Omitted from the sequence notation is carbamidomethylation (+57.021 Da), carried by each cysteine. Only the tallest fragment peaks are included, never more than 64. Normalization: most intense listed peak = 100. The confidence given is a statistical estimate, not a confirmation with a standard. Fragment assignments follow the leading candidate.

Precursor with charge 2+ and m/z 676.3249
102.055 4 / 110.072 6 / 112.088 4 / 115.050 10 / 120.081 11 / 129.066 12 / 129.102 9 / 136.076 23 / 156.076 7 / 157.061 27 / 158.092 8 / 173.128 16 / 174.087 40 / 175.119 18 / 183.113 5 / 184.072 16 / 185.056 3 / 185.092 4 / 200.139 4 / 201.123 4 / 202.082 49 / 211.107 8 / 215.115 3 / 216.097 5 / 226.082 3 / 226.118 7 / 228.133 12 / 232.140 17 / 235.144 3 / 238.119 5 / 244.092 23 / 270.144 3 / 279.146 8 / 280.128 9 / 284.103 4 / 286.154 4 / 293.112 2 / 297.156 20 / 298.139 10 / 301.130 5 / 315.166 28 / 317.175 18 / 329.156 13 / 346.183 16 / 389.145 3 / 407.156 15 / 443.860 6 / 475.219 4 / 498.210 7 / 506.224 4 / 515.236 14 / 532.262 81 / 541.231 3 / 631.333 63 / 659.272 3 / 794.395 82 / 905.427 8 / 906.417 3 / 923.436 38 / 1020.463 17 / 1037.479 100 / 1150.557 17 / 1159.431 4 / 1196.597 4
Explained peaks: 102.06 Imm-E | 112.09 Imm-R-NH3 | 136.08 Imm-Y | 158.09 y(1)-NH3 | 173.13 internal SL-CO | 174.09 a(2) | 175.12 y(1) | 183.11 internal SL-H2O | 184.07 b(2)-H2O | 185.06 b(2)-NH3 | 200.14 internal LN-CO | 201.12 internal SL | 202.08 b(2) | 215.12 y(2)-NH3 | 216.10 internal NE-CO | 226.08 internal NE-H2O | 228.13 internal LN | 232.14 y(2) | 244.09 internal NE | 286.15 internal VW | 293.11 internal EY | 297.16 b(3)-H2O | 298.14 b(3)-NH3 | 301.13 internal WN | 315.17 b(3) | 329.16 y(3)-NH3 | 346.18 y(3) | 389.15 internal NEY-H2O | 407.16 internal NEY | 506.22 internal NEYV | 515.24 y(4)-NH3 | 532.26 y(4) | 631.33 y(5) | 794.40 y(6) | 905.43 y(7)-H2O | 906.42 y(7)-NH3 | 923.44 y(7) | 1037.48 y(8) | 1150.56 y(9)
Assignment: NSLNEYVWNGR, probability 99%
Modifications: none | Formula: C59H86N18O19 | Error: +2.6 ppm | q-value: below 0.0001

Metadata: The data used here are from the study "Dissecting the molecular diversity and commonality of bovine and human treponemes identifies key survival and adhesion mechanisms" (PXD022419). Sample conditions: material: cell pellet. Protease for the digest: trypsin. Analysis was carried out on Q Exactive.